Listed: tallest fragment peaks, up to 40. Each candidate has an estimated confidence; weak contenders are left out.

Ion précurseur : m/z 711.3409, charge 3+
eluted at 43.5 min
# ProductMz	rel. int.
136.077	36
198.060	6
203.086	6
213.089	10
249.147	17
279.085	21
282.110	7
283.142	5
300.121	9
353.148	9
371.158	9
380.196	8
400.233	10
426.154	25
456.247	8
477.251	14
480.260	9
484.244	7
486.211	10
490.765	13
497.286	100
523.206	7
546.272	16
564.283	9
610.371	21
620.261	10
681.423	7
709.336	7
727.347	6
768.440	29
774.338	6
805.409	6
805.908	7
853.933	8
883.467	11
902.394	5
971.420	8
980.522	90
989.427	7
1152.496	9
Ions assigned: imm(Y) at 136.077; int. PD at 213.089; y4^2 at 249.147; b2 at 279.085; int. PDS-H2O at 282.110; int. PGQ at 283.142; int. PDS at 300.121; int. PDSA at 371.158; int. PPGQ at 380.196; y3 at 400.233; b3 at 426.154; int. PPPGQ at 477.251; y4-NH3 at 480.260; int. PDSAL at 484.244; y9^2 at 490.765; y4 at 497.286; b4 at 523.206; int. PPPGQS at 564.283; y5 at 610.371; b5 at 620.261; y7 at 768.440; b7 at 774.338; y15^2 at 805.409; y15^2 13C at 805.908; y16^2 at 853.933; y8 at 883.467; b8 at 902.394; b9-H2O at 971.420; y9 at 980.522; b9 at 989.427; b10 at 1152.496
Candidate: M(ox)MFPPPGQSYPDSALPPQR
Match confidence: fair
Next best: MM(ox)FPPPGQSYPDSALPPQR (speculative)
Precursor neutral mass: 2131.001 Da

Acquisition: Species of origin: Homo sapiens. Digest: trypsin. The data were collected using HCD fragmentation.